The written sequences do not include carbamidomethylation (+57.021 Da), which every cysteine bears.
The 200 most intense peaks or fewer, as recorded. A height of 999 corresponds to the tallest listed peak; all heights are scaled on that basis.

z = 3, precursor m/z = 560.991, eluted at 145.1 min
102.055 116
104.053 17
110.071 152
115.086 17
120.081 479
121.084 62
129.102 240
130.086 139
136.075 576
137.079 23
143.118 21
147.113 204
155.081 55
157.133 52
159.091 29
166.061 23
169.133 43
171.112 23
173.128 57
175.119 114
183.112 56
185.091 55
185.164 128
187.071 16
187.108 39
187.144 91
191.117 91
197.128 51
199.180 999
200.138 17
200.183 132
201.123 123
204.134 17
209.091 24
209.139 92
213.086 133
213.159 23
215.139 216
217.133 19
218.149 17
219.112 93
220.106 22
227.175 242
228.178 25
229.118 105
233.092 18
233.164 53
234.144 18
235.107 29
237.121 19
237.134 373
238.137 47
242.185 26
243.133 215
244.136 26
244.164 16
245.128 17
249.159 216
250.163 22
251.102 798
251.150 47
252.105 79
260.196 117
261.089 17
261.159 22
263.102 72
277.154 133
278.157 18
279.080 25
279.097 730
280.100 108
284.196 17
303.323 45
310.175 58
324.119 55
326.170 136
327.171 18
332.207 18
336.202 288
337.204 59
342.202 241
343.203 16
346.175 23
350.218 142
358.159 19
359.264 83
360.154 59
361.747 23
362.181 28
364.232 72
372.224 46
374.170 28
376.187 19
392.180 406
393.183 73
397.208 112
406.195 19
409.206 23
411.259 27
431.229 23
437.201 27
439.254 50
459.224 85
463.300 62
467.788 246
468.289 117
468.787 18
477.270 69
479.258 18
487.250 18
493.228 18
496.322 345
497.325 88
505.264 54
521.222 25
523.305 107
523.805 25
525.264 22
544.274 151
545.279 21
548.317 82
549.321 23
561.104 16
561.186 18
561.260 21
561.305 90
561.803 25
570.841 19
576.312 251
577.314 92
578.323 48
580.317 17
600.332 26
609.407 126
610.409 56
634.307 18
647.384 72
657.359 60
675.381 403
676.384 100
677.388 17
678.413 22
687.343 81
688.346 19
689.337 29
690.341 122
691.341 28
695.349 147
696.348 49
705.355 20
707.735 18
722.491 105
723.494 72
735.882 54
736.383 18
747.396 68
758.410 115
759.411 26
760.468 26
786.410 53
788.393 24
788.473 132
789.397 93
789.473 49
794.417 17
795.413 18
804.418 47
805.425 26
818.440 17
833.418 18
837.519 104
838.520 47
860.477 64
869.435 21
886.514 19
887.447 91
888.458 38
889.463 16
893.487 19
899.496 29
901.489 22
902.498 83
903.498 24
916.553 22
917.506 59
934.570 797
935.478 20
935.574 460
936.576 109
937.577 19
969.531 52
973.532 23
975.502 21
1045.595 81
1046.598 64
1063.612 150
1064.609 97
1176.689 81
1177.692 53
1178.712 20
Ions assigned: 147.113 [y1] | 260.196 [y2] | 359.264 [y3] | 496.322 [y4] | 609.407 [y5] | 722.491 [y6] | 361.747 [y6++] | 837.519 [y7] | 934.570 [y8] | 467.788 [y8++] | 1063.612 [y9] | 1176.689 [y10] | 227.175 [b2] | 342.202 [b3] | 505.264 [b4] | 747.396 [b6] | 129.102 [y1-H2O] | 130.086 [y1-NH3] | 242.185 [y2-H2O] | 916.553 [y8-H2O] | 1045.595 [y9-H2O] | 523.305 [y9-H2O++] | 487.250 [b4-H2O] | 600.332 [b5-H2O] | 199.180 [a2] | 477.270 [a4] | 326.170 [internal PDL] | 350.218 [internal IHV] | 364.232 [internal LIH] | 392.180 [internal LDY] | 406.195 [internal YLE] | 439.254 [internal PDLI] | 463.300 [internal LIHV] | 479.258 [internal DLIH] | 521.222 [internal DYLE] | 576.312 [internal PDLIH] | 675.381 [internal PDLIHV] | 102.055 [imm(E)] | 110.071 [imm(H)] | 136.075 [imm(Y)] | 137.079 [imm(Y) isotope] | 200.183 [a2 isotope] | 228.178 [b2 isotope] | 327.171 [internal PDL isotope] | 343.203 [b3 isotope] | 393.183 [internal LDY isotope] | 468.289 [y8++ isotope] | 468.787 [y8++ 2nd isotope] | 497.325 [y4 isotope] | 523.805 [y9-H2O++ isotope] | 577.314 [internal PDLIH isotope] | 578.323 [internal PDLIH 2nd isotope] | 610.409 [y5 isotope] | 676.384 [internal PDLIHV isotope] | 677.388 [internal PDLIHV 2nd isotope] | 723.494 [y6 isotope] | 838.520 [y7 isotope] | 935.574 [y8 isotope] | 936.576 [y8 2nd isotope] | 937.577 [y8 3rd isotope] | 1046.598 [y9-H2O isotope] | 1064.609 [y9 isotope] | 1177.692 [y10 isotope]
Peptide call: LLDYLEPDLIHVLK
Assignment confidence: near certain
Cleavages seen: 12 of 13
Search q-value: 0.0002

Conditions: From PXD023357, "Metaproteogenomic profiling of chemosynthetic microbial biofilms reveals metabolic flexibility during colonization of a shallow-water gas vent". Conditions of this sample: organism: microbial mat metagenome (Epsilon- and Gammaproteobacteria); material: filamentous microbial biofilm; setting: shallow-water marine gas vent, about 3 m depth; extract: total protein, Laemmli buffer and urea, in-gel trypsin digest; method: label-free nanoLC-MS/MS, C18, Q Exactive HF, data-dependent acquisition. The sample was digested using trypsin.